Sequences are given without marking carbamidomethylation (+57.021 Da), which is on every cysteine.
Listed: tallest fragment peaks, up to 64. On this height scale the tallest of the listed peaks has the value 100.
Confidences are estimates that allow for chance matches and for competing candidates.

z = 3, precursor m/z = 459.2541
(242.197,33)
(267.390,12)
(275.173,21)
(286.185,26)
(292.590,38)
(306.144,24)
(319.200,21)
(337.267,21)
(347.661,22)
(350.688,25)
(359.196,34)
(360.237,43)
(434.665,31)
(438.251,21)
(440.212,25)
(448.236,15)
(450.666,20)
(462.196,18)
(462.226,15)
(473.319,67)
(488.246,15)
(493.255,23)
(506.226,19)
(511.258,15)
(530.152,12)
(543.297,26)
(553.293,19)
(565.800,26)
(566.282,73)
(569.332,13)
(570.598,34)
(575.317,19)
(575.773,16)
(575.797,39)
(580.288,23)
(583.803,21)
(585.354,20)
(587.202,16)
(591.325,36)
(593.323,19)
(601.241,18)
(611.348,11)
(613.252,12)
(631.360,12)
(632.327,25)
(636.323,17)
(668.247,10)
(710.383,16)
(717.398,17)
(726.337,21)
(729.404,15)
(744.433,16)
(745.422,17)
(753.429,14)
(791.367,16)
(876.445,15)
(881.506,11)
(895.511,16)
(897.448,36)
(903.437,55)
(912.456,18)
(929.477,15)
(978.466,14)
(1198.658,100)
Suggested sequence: LLRM(+15.99)EDEIGKR
Match probability: 65%
Runners-up: none of these (35%)
Labelled peaks: [(360.237, "y3+"), (473.319, "y4+"), (717.398, "y6+"), (359.196, "y6++"), (903.437, "b7+"), (286.185, "y2-NH3+"), (350.688, "y6-NH3++"), (929.477, "y8-CH4SO+"), (566.282, "y9-H2O++"), (1198.658, "y10-CH4SO+"), (710.383, "b6-CH4SO+")]

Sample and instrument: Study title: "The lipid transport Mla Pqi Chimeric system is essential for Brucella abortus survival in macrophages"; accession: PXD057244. Organism of origin: Brucella abortus. Sample details: material: cell lysate; extract: Strep-tag affinity pull-down of MpcA (MagStrep XT beads). Proteolytic enzyme: trypsin. What were the spectra measured on? timsTOF Pro.